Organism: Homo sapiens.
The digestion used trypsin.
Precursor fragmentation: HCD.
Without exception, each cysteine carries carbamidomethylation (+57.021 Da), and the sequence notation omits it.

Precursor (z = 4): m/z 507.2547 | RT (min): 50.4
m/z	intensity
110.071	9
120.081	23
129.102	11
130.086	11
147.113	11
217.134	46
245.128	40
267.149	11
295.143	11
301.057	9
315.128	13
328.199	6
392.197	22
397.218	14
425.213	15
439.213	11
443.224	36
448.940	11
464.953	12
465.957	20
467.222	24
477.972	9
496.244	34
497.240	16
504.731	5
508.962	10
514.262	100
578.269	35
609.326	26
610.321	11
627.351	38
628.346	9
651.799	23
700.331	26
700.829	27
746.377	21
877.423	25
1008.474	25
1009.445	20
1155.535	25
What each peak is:
  110.071 imm(H)
  120.081 imm(F)
  129.102 y1-H2O
  130.086 y1-NH3
  147.113 y1
  217.134 internal PF-CO
  245.128 internal PF
  267.149 internal FF-CO
  295.143 internal FF
  315.128 internal AQD
  328.199 b3
  392.197 internal PFF
  425.213 b4-H2O
  439.213 y3
  443.224 b4
  467.222 y11+++
  496.244 y4
  497.240 b5-NH3
  504.731 y8++
  514.262 b5
  578.269 y9++
  609.326 y5
  610.321 b6-NH3
  627.351 b6
  651.799 y10++
  700.331 y11++
  700.829 b12-NH3++
  746.377 y6
  877.423 y7
  1008.474 y8
  1155.535 y9
Plausible peptides:
1. KAQDALPFFMMHLGYEK: 0.99
Modifications: none
Explained intensity: 87%
Backbone bonds with an ion: 13 of 16
Observed mass: 2024.990 Da
Order not fixed by the main ion series: K1-Q3, Y15-E16